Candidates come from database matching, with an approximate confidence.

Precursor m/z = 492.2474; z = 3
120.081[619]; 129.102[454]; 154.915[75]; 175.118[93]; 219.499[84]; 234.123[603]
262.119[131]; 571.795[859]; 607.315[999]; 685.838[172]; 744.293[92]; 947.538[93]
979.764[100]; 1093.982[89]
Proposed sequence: NFAGGQQMVRPGGR (prob. 60%)
Measured neutral mass: 1473.720 Da
Peaks accounted for:
m/z 120.081: immonium F
m/z 175.118: y1
m/z 234.123: a2
m/z 262.119: b2
m/z 571.795: y11 2+
m/z 607.315: y12 2+

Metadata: Sample species: Caenorhabditis elegans. The sample: material: whole worms; extract: tryptic digest of worm lysate. The proteins were cleaved with trypsin. Acquisition was done on Q Exactive.